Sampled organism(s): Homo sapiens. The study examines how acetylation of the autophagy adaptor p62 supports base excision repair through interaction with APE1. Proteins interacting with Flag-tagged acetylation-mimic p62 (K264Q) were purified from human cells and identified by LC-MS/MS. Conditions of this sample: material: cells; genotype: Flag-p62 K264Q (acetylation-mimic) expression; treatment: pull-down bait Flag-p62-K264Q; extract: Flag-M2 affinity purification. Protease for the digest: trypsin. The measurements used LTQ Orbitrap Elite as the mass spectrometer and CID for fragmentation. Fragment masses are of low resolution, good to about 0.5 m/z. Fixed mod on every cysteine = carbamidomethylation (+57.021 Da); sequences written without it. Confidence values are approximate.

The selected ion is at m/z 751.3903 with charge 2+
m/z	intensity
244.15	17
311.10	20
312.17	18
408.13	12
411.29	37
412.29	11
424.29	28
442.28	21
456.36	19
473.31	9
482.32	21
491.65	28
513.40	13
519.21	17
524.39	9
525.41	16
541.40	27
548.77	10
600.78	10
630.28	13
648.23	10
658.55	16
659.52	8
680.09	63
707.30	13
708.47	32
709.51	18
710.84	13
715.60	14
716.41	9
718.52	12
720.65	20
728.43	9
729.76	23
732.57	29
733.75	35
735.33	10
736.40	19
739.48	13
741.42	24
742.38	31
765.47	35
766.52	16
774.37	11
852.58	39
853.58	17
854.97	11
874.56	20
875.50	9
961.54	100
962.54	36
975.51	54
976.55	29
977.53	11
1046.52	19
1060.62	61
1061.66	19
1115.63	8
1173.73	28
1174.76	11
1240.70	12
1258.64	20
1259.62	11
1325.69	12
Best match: (fo)-DGKLVSESSDVLPK 80%; alternatively another sequence or form 20%
Observed mass: 1500.766 Da
Ions assigned:
- 244.15: y2+
- 424.29: b4-H2O+
- 442.28: b4+
- 456.36: y4+
- 513.40: a5+
- 524.39: b5-NH3+
- 541.40: b5+
- 658.55: y6+
- 659.52: y6+ isotope
- 680.09: y13++
- 728.43: y7-NH3+
- 739.48: b7-H2O+
- 742.38: precursor-H2O++
- 874.56: y8+
- 875.50: y8+ isotope
- 961.54: y9+
- 962.54: y9+ isotope
- 1046.52: b10+
- 1060.62: y10+
- 1061.66: y10+ isotope
- 1173.73: y11+
- 1174.76: y11+ isotope
- 1240.70: b12-H2O+
- 1258.64: b12+
- 1259.62: b12+ isotope